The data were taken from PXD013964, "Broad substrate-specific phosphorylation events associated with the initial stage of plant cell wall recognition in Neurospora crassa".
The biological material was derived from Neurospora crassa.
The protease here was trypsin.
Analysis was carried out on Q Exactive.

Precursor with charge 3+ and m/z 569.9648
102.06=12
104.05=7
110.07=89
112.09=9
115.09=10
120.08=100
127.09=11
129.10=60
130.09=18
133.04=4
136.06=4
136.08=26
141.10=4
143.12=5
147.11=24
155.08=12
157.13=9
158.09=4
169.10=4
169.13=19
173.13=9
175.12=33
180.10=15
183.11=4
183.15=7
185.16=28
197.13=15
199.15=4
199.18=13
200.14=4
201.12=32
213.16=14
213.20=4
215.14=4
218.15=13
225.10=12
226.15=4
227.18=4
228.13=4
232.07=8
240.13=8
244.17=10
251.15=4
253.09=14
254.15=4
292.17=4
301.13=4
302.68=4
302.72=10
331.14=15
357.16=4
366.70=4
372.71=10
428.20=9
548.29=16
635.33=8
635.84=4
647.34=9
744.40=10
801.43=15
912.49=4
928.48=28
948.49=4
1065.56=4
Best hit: IM(+15.99)KEEIFGPVC(+57.02)AVAK
Chance of being right: 0.99
Modifications: oxidation on M2 and carbamidomethylation on C11
Formula: C76H126N18O22S2
Calculated mass: 1706.8736 Da
Mass error: -0.6 ppm
Share of listed intensity explained: 45%
From protein: Aldehyde dehydrogenase (NCU03415, Q1K5E9)
Fragment annotation: 120.08: imm. F | 129.10: y1-18 | 201.12: y2-17 | 147.11: y1 | 130.09: y1-17 | 548.29: y5 | 801.43: y8 | 331.14: internal-VC(+57.02)A | 197.13: b2-64 | 218.15: y2 | 102.06: imm. E | 744.40: y7 | 372.71: y7(2+) | 647.34: y6 | 428.20: internal-PVC(+57.02)A | 104.05: imm. M | 133.04: imm. C(cam) | 357.16: internal-PVC(+57.02) | 200.14: y2-18 | 254.15: internal-GPV | 948.49: y9